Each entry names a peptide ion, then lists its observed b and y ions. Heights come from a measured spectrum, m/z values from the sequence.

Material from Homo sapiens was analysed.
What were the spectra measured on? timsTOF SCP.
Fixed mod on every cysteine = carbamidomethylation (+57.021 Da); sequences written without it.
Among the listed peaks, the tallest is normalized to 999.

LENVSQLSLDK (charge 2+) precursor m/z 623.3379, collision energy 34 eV
[262.140, 654] y2
[357.177, 909] b3
[375.224, 489] y3
[456.245, 473] b4
[462.256, 521] y4
[575.340, 414] y5
[703.398, 484] y6
[784.420, 345] b7
[790.430, 999] y7
[889.499, 648] y8
[1003.542, 244] y9
[1099.563, 298] b10
[1132.584, 335] y10

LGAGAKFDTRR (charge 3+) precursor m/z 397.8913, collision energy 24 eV
[432.268, 552] y3
[447.251, 440] y7++
[475.762, 924] y8++
[511.281, 999] y9++
[539.791, 658] y10++
[547.295, 341] y4
[760.399, 502] b8

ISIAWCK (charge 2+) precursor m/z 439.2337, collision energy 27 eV
[307.143, 995] y2
[385.245, 622] b4
[493.223, 498] y3
[564.260, 547] y4
[764.376, 999] y6

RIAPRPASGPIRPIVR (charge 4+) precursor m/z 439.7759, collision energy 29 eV
[274.187, 296] y2
[297.695, 999] b5++
[341.230, 672] b3
[377.258, 354] y6++
[387.271, 349] y3
[425.256, 521] b8++
[438.282, 438] b4
[453.767, 521] b9++
[454.295, 464] y8++
[484.324, 769] y4
[497.811, 605] y9++
[533.330, 659] y10++
[558.835, 548] b11++
[581.856, 429] y11++
[594.383, 243] b5
[685.412, 455] b13++
[850.562, 411] y7
[907.584, 473] y8

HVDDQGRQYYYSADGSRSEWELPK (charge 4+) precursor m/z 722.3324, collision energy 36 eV
[237.135, 776] b2
[244.166, 920] y2
[352.162, 712] b3
[357.250, 862] y3
[467.188, 381] b4
[486.292, 388] y4
[550.249, 834] b9++
[594.804, 999] y10++
[595.247, 525] b5
[631.781, 934] b10++
[687.836, 79] y12++
[713.313, 855] b11++
[756.829, 654] b12++
[792.347, 661] b13++
[849.861, 510] b14++
[894.415, 899] y15++
[975.947, 805] y16++
[1303.628, 367] y11